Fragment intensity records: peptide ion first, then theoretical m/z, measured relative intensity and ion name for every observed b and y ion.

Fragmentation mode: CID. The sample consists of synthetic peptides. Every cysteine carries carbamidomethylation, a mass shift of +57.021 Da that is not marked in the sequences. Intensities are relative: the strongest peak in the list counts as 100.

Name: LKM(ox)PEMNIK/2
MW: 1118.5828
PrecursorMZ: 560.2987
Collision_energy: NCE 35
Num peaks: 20
242.19 35 b2
253.14 1 y4^2
260.20 5 y2
308.16 1 b5^2
366.19 1 y6^2
374.24 7 y3
389.22 9 b3
439.71 9 y7^2
486.27 1 b4
487.25 3 b8^2
503.76 16 y8^2
505.28 3 y4
615.32 1 b5
634.32 2 y5
731.38 26 y6
746.36 2 b6
860.40 4 b7
878.41 100 y7
973.48 7 b8
1006.51 1 y8

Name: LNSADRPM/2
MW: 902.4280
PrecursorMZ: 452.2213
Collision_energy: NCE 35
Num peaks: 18
150.06 1 y1
228.13 54 b2
247.11 13 y2
259.62 1 y4^2
295.14 1 y5^2
315.17 12 b3
329.17 1 b6^2
338.66 4 y6^2
377.70 5 b7^2
395.68 6 y7^2
403.21 12 y3
501.23 4 b5
518.24 47 y4
589.28 26 y5
657.33 10 b6
676.31 100 y6
754.38 1 b7
790.35 7 y7

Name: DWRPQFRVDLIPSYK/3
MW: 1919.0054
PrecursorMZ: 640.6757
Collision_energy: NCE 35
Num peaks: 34
199.11 1 y3^2
278.14 1 b4^2
302.11 3 b2
304.18 1 y5^2
310.18 12 y2
342.17 1 b5^2
397.21 4 y3
418.23 1 y7^2
458.21 9 b3
494.26 53 y4
543.29 36 b8^2
555.27 2 b4
600.80 52 b9^2
607.34 8 y5
619.35 24 y10^2
657.34 37 b10^2
683.33 5 b5
683.38 5 y11^2
713.88 100 b11^2
720.43 22 y6
731.91 42 y12^2
762.41 8 b12^2
805.93 67 b13^2
830.39 61 b6
835.46 9 y7
887.46 94 b14^2
934.52 5 y8
986.50 1 b7
1085.56 1 b8
1090.63 1 y9
1200.59 1 b9
1313.67 1 b10
1365.75 1 y11
1462.81 1 y12